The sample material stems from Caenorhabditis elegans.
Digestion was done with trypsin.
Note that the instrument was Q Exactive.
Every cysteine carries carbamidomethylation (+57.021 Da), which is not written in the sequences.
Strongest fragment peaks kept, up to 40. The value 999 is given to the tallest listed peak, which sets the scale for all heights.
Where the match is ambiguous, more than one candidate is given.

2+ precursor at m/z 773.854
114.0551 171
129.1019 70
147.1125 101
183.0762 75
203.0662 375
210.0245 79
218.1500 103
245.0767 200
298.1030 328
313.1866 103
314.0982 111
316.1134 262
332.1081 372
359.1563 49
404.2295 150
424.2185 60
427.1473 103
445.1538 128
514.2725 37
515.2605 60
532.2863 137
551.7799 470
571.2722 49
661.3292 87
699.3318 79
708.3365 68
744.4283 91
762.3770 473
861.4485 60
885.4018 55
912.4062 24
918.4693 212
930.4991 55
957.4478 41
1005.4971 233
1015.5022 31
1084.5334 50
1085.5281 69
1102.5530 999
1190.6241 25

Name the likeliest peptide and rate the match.
1. [Acetyl]-ASDEPSGVTEQWAK: confident

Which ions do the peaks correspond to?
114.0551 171 b1
129.1019 70 y1-H2O
147.1125 101 y1
183.0762 75 b2-H2O
203.0662 375 internal-SD
210.0245 79 ?
218.1500 103 y2
245.0767 200 internal-DE
298.1030 328 b3-H2O
313.1866 103 ?
314.0982 111 internal-SDE-H2O
316.1134 262 b3
332.1081 372 internal-SDE
359.1563 49 internal-TEQ
404.2295 150 y3
424.2185 60 ?
427.1473 103 b4-H2O
445.1538 128 b4
514.2725 37 ?
515.2605 60 y4-NH3
532.2863 137 y4
551.7799 470 y10^2
571.2722 49 internal-PSGVTE
661.3292 87 y5
699.3318 79 ?
708.3365 68 ?
744.4283 91 ?
762.3770 473 y6
861.4485 60 y7
885.4018 55 ?
912.4062 24 ?
918.4693 212 y8
930.4991 55 ?
957.4478 41 ?
1005.4971 233 y9
1015.5022 31 ?
1084.5334 50 y10-H2O
1085.5281 69 y10-NH3
1102.5530 999 y10
1190.6241 25 ?

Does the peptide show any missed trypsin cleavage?
Zero.